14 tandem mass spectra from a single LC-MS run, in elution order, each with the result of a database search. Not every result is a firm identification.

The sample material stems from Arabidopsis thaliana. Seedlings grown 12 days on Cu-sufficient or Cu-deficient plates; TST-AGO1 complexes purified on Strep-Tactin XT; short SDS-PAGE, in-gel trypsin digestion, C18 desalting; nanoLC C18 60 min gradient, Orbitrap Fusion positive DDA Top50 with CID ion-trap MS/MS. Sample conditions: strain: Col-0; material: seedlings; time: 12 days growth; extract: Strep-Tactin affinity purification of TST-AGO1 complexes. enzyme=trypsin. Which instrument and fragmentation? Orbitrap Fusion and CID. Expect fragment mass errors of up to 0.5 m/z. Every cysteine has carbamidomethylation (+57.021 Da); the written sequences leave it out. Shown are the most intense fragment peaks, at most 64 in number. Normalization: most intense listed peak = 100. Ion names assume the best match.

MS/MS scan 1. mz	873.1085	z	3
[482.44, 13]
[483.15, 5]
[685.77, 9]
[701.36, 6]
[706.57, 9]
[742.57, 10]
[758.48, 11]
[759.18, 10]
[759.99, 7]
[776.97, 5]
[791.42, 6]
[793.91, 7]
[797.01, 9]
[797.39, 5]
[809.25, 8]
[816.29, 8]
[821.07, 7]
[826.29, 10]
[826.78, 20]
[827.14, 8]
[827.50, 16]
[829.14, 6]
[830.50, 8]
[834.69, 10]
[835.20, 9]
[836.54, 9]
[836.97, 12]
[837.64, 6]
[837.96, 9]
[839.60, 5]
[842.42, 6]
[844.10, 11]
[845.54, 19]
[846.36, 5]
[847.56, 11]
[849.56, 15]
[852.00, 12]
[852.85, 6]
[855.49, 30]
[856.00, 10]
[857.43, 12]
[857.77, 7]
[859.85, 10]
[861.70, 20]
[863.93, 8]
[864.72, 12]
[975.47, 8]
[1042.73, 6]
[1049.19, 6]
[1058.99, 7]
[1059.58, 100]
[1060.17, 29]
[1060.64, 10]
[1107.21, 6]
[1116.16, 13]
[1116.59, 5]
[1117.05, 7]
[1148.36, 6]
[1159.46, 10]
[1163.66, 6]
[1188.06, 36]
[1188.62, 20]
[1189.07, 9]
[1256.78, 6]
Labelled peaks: 759.18 = y8 | 836.97 = y17 2+ | 975.47 = y20 2+ +GYG | 1059.58 = y22 2+ +PA | 1159.46 = y24 2+ +SL | 1188.06 = y25 2+ +G | 835.20 = y26 3+ +Q | 483.15 = b5-NH3 | 1116.16 = b24 2+ or y23 2+
Putative IDs:
* NQGSLPAGYGGN(+0.98)VGFRPGQGGNSGVLR, 25%
* NQGSLPAGYGGNVGFRPGQ(+0.98)GGNSGVLR, 25%
* NQGSLPAGYGGNVGFRPGQGGN(+0.98)SGVLR, 15%
* NQGSLPAGYGGNVGFRPGQGGNSGVLR via the M+1 peak, 10%
Neutral mass: 2616.304 Da

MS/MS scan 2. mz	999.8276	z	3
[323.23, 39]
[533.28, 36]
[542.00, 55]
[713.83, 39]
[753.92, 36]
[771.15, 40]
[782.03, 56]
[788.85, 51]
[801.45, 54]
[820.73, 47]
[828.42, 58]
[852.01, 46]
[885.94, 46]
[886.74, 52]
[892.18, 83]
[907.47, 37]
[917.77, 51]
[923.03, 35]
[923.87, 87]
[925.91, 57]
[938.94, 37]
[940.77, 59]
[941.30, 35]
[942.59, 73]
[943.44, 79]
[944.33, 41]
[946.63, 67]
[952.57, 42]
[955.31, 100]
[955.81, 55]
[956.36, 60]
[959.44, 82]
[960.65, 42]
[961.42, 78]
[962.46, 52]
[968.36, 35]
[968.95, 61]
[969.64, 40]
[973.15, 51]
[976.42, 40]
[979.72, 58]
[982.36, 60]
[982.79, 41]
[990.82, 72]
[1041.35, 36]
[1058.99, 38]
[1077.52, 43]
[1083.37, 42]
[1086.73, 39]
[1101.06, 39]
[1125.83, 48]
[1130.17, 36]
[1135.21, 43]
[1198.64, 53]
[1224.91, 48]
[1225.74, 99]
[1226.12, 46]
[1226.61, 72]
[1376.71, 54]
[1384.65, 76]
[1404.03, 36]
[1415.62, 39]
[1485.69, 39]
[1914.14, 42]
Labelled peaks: 955.31 = y8 | 1083.37 = y9 +K | 1198.64 = y10 +D | 1384.65 = y24 2+ | 923.87 = y24 3+ | 961.42 = y25 3+ +L | 1125.83 = b10 | 1224.91 = b11 +V | 1914.14 = b17
Putative IDs:
* DLTVNTRPEVVPYSNIDKQSSESFDR via the M+1 peak, 25%
Neutral mass: 2996.461 Da (M+1 peak)

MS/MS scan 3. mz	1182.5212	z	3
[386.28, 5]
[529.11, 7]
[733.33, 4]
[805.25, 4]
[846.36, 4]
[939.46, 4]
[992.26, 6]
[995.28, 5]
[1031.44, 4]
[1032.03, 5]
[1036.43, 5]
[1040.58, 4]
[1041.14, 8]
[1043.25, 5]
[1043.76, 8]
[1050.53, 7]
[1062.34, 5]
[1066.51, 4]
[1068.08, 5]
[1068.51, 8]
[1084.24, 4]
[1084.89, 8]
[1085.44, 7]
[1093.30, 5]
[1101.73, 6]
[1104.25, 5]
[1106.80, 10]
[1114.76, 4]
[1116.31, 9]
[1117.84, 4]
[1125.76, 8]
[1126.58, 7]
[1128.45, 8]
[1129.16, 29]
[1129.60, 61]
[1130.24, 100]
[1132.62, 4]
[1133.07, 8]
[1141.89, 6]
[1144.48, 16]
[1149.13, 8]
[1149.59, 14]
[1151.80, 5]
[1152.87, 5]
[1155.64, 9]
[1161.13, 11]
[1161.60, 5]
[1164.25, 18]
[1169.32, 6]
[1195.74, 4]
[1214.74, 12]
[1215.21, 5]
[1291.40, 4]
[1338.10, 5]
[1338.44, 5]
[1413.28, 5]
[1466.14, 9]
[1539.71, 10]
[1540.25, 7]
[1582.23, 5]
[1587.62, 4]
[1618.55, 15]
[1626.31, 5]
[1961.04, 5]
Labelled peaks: 1036.43 = y10 | 992.26 = y19 2+ | 1041.14 = y20 2+ +P | 1084.89 = y21 2+ +S | 1214.74 = y23 2+ +TC | 1338.10 = y25 2+ +VM(+15.99) | 1466.14 = y27 2+ +QQ | 1539.71 = y28 2+ +F | 1149.13 = y32 3+ | 386.28 = y4-H2O | 1032.03 = y20-H2O 2+ | 1155.64 = y22-H2O 2+ | 1164.25 = y11 or y22 2+
Putative IDs:
* TPLGVFQQVM(+15.99)TCSPCN(+0.98)GTGEISKPCGACSGDGR, 35%
* TPLGVFQQVM(+15.99)TCSPCNGTGEISKPCGACSGDGR via the M+1 peak, 10%
* TPLGVFQ(+0.98)QVM(+15.99)TCSPCNGTGEISKPCGACSGDGR, 5%
* TPLGVFQQ(+0.98)VM(+15.99)TCSPCNGTGEISKPCGACSGDGR, 5%
Neutral mass: 3544.542 Da

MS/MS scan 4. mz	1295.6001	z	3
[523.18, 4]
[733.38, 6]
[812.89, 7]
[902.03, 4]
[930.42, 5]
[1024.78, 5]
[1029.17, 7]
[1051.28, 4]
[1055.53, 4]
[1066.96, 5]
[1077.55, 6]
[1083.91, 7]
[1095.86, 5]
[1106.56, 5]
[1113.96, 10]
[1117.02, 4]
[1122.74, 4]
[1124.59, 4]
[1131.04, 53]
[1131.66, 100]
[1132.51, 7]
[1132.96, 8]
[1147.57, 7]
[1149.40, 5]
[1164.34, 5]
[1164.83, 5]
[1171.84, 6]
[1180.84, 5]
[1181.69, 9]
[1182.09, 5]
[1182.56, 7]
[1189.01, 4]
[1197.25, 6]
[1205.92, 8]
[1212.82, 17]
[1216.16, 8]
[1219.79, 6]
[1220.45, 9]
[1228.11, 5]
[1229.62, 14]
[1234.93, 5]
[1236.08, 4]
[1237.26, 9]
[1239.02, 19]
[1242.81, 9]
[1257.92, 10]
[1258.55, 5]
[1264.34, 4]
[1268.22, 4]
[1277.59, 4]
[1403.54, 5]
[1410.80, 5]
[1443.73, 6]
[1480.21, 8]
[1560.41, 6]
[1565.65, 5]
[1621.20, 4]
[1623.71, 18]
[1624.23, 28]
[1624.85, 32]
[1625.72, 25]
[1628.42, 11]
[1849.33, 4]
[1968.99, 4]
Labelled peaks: 1147.57 = y11 | 1131.04 = y23 2+ | 1239.02 = y36 3+ | 1055.53 = b9 | 1410.80 = b13 | 1623.71 = b15 +NV
Putative IDs:
* AVYDQYGEEGLKGNVPPPNAATSGASYFSTGDGSSSFR via the M+1 peak, 30%
* AVYDQYGEEGLKGN(+0.98)VPPPNAATSGASYFSTGDGSSSFR, 20%
* ESASTRTTTLQHEM(+15.99)STMQDSTSSIKAEWSIHMEK, 5%
Neutral mass: 3883.778 Da (M+1 peak)

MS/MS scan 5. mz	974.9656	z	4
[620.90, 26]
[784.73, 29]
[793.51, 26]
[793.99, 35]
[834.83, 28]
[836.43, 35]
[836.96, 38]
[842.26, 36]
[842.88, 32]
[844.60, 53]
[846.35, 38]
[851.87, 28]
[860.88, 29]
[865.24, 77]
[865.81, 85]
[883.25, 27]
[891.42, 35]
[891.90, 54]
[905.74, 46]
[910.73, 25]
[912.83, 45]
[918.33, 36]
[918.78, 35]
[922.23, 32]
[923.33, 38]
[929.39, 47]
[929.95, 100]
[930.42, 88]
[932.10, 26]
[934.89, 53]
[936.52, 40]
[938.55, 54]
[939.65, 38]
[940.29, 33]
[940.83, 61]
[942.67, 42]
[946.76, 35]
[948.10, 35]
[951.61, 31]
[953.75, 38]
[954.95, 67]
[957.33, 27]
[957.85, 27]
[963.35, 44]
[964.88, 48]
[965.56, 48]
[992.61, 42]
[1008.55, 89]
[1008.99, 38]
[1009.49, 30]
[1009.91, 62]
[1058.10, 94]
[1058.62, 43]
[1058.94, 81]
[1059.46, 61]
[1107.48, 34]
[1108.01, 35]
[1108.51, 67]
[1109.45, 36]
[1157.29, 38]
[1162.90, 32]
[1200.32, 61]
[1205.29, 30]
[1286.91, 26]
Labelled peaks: 1008.55 = y9 | 793.51 = y16 2+ | 929.95 = y19 2+ +EGS | 965.56 = y20 2+ +A | 1008.99 = y21 2+ +S | 1058.62 = y22 2+ +V | 1108.01 = y23 2+ +V | 1107.48 = b10 | 932.10 = b17-H2O 2+
Putative IDs:
* TSLTEDFSPEKAYNVVVSAEGSN(+0.98)SGSGSSSSEAYKVPK, 40%
Neutral mass: 3895.833 Da

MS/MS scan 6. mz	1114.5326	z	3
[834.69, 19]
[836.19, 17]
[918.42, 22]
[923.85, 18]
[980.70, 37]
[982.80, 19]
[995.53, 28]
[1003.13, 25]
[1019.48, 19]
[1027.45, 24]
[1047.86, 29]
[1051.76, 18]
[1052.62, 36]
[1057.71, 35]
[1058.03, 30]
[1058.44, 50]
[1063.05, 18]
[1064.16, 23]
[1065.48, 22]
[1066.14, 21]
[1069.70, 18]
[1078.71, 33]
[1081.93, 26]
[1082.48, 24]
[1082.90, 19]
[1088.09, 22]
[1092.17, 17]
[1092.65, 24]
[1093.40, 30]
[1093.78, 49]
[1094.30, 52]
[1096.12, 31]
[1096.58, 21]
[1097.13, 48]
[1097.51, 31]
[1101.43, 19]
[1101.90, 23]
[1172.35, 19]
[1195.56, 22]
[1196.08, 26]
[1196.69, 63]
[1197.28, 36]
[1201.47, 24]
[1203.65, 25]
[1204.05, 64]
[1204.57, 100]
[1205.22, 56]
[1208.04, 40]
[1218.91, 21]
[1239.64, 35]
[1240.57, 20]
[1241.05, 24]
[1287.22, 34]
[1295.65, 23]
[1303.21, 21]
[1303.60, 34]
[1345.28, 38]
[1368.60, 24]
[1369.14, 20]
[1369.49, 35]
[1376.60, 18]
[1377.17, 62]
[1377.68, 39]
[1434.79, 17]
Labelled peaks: none
Putative IDs: unidentified
Neutral mass: 3340.576 Da

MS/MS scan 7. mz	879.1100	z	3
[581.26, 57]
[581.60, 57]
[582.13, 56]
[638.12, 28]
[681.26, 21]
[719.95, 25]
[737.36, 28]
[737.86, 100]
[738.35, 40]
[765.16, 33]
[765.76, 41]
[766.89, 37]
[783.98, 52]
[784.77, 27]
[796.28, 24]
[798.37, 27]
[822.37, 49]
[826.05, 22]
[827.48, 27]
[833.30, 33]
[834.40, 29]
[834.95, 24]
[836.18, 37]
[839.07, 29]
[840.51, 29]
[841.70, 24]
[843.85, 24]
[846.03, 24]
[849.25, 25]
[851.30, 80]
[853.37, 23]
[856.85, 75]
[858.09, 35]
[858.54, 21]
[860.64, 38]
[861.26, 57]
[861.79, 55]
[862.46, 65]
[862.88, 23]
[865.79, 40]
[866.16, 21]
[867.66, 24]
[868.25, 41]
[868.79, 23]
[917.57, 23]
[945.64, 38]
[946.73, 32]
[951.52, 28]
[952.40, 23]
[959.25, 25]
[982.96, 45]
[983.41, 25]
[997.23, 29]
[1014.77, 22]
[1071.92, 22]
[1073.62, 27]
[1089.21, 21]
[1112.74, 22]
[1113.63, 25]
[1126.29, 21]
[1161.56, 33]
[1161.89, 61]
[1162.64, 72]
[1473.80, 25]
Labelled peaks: none
Putative IDs: no confident match
Neutral mass: 2634.308 Da

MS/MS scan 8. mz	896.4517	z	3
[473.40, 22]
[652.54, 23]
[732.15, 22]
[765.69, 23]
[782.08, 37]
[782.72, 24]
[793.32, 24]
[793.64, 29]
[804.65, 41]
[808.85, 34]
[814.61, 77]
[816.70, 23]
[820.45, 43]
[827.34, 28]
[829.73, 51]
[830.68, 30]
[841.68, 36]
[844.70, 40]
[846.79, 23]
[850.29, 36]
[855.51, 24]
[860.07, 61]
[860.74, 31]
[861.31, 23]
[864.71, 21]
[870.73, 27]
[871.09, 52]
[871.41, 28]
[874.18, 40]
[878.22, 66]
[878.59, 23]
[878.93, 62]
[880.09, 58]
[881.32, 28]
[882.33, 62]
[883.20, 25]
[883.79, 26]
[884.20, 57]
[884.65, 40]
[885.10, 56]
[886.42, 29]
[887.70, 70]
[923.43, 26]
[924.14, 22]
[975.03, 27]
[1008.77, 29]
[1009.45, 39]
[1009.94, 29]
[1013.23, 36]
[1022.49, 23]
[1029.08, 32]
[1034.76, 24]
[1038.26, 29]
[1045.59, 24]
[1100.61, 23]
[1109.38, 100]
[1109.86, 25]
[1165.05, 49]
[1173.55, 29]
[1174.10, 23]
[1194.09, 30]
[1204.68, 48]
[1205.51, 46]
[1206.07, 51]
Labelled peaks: 793.64 = y7 | 1009.45 = y17 2+ | 1109.38 = y19 2+ +TV | 1173.55 = y20 2+ +Q | 652.54 = b11 2+
Putative IDs:
* DILQTVQLNDYAKDNYAQ(+0.98)EFGIK, 30%
Neutral mass: 2686.333 Da

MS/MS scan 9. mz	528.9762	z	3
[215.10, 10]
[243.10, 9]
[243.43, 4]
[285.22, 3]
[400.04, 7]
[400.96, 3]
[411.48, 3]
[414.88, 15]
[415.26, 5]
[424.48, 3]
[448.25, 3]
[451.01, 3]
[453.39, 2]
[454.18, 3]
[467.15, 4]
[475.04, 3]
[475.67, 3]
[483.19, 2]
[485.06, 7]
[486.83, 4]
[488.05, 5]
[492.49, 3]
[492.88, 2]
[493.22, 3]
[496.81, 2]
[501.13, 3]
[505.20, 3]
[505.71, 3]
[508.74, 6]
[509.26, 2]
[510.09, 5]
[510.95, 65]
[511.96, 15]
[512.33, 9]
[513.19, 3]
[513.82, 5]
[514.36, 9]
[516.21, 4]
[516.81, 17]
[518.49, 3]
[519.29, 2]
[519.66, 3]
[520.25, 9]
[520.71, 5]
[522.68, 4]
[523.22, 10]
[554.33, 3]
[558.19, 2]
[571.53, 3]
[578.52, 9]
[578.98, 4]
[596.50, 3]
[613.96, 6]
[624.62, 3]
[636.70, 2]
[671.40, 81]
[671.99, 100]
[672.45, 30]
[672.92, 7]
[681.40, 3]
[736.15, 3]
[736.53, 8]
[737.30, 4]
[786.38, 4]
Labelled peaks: 578.52 = y10 2+ | 243.10 = b2 +LE | 558.19 = b4 +WE | 786.38 = b6 +ID | 215.10 = a2 or b3 2+ | 671.40 = b5 or y11 2+
Putative IDs:
* LEWEIDPSKLIIK via the M+1 peak, 95%
Modified residues: none | Backbone bonds with an ion: 4 of 12 | Neutral mass: 1583.907 Da (M+1 peak)

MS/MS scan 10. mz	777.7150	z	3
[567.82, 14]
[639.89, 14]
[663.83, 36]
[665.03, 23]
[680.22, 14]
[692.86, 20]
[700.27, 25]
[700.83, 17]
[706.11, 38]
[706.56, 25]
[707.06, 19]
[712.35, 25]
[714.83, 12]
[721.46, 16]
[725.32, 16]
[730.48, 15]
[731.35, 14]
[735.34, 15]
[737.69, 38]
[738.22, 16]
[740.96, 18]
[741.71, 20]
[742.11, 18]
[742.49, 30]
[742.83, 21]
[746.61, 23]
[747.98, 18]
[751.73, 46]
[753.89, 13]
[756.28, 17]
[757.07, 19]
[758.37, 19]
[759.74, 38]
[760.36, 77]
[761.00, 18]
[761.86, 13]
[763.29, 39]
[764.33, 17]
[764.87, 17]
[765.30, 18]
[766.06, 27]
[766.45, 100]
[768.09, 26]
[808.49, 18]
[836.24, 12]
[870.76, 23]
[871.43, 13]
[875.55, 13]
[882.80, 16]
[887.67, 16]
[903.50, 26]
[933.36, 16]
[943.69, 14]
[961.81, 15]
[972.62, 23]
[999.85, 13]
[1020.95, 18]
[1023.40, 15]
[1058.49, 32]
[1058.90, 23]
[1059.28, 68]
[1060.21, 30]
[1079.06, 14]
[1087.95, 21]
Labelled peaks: none
Putative IDs: unidentified
Neutral mass: 2330.123 Da

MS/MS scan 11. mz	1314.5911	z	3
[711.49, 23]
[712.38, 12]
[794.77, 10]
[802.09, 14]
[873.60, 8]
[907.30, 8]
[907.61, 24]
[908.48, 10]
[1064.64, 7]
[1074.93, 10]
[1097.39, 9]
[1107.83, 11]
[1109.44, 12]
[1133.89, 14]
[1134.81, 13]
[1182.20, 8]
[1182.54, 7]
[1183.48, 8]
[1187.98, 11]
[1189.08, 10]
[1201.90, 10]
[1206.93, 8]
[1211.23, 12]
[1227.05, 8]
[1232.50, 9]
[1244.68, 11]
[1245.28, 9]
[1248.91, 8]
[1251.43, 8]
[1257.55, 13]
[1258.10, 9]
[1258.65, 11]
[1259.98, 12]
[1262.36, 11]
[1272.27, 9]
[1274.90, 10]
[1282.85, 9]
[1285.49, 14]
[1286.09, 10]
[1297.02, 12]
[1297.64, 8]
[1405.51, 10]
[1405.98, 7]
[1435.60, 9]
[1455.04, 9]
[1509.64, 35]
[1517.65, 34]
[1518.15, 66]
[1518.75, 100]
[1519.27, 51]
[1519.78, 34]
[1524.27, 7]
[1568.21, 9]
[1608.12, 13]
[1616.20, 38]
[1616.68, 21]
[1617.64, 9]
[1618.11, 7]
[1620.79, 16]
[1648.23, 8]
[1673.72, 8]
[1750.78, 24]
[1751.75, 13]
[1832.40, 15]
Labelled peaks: 802.09 = y14 2+ | 1187.98 = y21 2+ | 1517.65 = y27 2+ | 711.49 = b7 | 907.61 = b9 +PV | 712.38 = b7 isotope | 908.48 = b9 isotope
Putative IDs:
* GAQQVNLPVPEGCTDPVAENFDPTARSDDGTCVYNF via the M+1 peak, 30%
Neutral mass: 3940.751 Da (M+1 peak)

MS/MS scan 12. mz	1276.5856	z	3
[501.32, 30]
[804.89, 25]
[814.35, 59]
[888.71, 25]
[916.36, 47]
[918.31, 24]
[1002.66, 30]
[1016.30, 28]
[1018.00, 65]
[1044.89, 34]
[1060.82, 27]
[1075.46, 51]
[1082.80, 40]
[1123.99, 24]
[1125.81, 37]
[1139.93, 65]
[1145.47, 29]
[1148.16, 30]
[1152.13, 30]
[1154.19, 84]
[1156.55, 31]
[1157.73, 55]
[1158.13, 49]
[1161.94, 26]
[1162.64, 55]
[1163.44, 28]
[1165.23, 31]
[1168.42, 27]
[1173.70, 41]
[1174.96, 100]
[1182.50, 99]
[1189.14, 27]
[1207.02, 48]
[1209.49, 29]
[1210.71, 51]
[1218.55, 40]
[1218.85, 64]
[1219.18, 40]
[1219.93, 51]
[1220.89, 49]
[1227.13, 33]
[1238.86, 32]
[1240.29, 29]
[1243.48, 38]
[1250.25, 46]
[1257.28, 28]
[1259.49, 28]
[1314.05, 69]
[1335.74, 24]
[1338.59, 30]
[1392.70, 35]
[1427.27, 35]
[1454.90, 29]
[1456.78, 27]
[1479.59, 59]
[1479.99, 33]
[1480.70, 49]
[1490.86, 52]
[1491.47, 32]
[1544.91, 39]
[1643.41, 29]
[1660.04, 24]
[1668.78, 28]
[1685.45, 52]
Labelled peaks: 916.36 = y10 | 1479.59 = y15 | 918.31 = y18 2+ +LNQ | 1314.05 = y25 2+ | 1685.45 = y31 2+ | 1123.99 = y31 3+ | 1218.55 = y34 3+ +PAD | 1016.30 = b9 | 1174.96 = b21 2+
Putative IDs:
* SSPADFFTYLASDKNNFSLNQPTSDYSPQGGSNGGR via the M+1 peak, 60%
Neutral mass: 3826.735 Da (M+1 peak)

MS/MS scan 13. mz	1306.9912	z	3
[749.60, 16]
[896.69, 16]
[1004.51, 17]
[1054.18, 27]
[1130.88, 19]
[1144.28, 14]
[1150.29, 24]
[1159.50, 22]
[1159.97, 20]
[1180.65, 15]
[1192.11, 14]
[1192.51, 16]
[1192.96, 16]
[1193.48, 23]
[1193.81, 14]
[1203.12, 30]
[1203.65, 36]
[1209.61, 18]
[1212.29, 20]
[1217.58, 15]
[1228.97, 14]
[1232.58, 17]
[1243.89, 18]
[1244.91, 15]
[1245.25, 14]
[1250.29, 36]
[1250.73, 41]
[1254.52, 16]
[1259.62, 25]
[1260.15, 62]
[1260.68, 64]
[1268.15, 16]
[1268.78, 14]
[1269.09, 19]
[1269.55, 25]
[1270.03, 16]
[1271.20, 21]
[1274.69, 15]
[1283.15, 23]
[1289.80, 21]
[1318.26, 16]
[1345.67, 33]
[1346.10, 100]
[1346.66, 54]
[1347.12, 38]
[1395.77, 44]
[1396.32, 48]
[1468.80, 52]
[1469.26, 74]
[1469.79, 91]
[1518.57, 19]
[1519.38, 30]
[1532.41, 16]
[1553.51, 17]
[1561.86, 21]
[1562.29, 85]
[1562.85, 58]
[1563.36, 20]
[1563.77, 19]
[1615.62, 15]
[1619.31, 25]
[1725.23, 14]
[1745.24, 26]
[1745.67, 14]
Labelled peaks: none
Putative IDs: no confident match
Neutral mass: 3917.952 Da

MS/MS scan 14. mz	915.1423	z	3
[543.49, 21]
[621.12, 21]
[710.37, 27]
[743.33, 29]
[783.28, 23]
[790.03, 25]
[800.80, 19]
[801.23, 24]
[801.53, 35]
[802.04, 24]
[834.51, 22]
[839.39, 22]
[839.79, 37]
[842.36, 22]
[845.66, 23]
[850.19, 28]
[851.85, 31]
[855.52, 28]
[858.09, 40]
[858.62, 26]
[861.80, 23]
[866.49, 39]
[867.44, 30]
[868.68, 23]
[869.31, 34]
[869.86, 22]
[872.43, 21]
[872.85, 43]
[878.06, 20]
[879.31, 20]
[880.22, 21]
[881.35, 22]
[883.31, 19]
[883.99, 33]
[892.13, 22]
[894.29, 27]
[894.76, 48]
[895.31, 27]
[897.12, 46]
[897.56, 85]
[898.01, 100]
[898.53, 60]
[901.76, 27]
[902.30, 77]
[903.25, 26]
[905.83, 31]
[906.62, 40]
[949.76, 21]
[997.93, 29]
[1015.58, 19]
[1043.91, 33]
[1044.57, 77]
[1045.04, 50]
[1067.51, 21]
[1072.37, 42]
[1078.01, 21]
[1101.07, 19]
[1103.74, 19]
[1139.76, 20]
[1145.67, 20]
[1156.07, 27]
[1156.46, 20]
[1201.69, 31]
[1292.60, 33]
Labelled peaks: 1292.60 = y11 | 902.30 = y17 2+ | 897.56 = b18 2+ | 997.93 = b20 2+ +NS
Putative IDs:
* VRRLSPGSSVGAAIVDVENSLESDER via the M+1 peak, 30%
Neutral mass: 2742.405 Da (M+1 peak)